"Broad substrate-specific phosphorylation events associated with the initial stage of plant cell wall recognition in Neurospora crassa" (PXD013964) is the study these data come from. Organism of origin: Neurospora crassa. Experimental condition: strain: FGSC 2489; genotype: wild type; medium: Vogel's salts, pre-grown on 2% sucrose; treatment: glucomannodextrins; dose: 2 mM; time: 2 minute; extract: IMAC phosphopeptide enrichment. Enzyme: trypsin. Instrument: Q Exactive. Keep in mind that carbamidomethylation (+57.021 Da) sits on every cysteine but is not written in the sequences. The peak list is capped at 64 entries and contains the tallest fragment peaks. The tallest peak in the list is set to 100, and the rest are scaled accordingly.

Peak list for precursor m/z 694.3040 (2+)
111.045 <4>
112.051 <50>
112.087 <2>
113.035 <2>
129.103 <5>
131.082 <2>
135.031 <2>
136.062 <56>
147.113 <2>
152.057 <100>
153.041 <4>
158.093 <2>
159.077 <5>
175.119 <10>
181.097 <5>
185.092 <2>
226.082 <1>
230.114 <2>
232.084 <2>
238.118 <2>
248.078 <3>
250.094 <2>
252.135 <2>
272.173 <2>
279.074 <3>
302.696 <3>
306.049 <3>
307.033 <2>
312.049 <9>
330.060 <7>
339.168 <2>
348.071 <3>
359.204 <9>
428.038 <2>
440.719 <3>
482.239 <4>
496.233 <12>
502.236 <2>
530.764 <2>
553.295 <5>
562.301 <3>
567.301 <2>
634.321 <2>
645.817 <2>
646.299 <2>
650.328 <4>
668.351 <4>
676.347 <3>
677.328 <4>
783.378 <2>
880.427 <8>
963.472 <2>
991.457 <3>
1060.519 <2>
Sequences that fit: {"SAAPT[+79.9663]PDTAHPSR": 0.99}
Modifications: phosphorylation on T5 | Molecular formula: C54H87N18O23P | Error: +0.4 ppm | Matched intensity: 16% | Backbone bonds with an ion: 8 of 12 | From protein: Uncharacterized protein (NCU05602, Q7S6W3) | Organism: Neurospora crassa | Observed mass: 1386.593 Da | Residues the ladder does not order: S1-A2, P4-T5, A9-H10, P11-S12
Fragment assignments: {"112.087": "Imm-R-NH3", "131.082": "a2", "158.093": "y1-NH3", "159.077": "b2", "175.119": "y1", "230.114": "b3", "359.204": "y3", "440.719": "y8 2+", "482.239": "y9-H3PO4 2+", "530.764": "y10-H3PO4 2+", "567.301": "y5", "668.351": "y6", "783.378": "y7", "880.427": "y8", "963.472": "y9-H3PO4", "1060.519": "y10-H3PO4"}